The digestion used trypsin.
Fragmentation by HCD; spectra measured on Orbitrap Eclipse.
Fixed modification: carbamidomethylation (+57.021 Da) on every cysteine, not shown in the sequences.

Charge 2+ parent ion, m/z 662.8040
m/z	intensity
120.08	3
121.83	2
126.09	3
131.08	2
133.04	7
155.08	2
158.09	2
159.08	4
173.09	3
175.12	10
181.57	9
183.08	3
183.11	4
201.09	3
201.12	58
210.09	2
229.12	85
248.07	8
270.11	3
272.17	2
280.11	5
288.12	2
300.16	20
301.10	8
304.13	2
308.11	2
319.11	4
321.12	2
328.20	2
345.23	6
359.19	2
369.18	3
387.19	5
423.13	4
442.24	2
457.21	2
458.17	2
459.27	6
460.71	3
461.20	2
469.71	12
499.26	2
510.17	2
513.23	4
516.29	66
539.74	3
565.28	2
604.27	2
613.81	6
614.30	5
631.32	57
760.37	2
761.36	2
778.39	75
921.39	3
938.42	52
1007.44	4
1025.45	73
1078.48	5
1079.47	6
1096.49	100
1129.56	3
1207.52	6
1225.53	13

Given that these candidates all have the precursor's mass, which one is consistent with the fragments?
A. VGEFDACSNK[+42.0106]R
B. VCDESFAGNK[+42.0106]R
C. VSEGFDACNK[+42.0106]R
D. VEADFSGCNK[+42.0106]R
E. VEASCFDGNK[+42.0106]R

The answer is E, VEASCFDGNK[+42.0106]R.

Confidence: 0.99
Identified fragments: 175.12 -> y1+; 345.23 -> y2+; 459.27 -> y3+; 516.29 -> y4+; 631.32 -> y5+; 778.39 -> y6+; 938.42 -> y7+; 469.71 -> y7++; 1025.45 -> y8+; 513.23 -> y8++; 1096.49 -> y9+; 1225.53 -> y10+; 229.12 -> b2+; 300.16 -> b3+; 387.19 -> b4+; 158.09 -> y1-NH3+; 328.20 -> y2-NH3+; 442.24 -> y3-NH3+; 499.26 -> y4-NH3+; 760.37 -> y6-H2O+; 761.36 -> y6-NH3+; 921.39 -> y7-NH3+; 460.71 -> y7-H2O++; 461.20 -> y7-NH3++; 1007.44 -> y8-H2O+; 1078.48 -> y9-H2O+; 1079.47 -> y9-NH3+; 539.74 -> y9-H2O++; 1207.52 -> y10-H2O+; 604.27 -> y10-H2O++; 369.18 -> b4-H2O+; 201.12 -> a2+; 359.19 -> a4+; 131.08 -> internal-AS-CO; 159.08 -> internal-AS; 173.09 -> internal-EA-CO; 183.08 -> internal-EA-H2O; 201.09 -> internal-EA; 248.07 -> internal-SC; 270.11 -> internal-EAS-H2O; 280.11 -> internal-CF-CO; 288.12 -> internal-EAS; 301.10 -> internal-ASC-H2O; 308.11 -> internal-CF; 319.11 -> internal-ASC; 423.13 -> internal-CFD; 457.21 -> internal-DGNK[+42.0106]; 510.17 -> internal-SCFD; 120.08 -> immonium F; 126.09 -> immonium K(ac)-NH3; 133.04 -> immonium C(cam)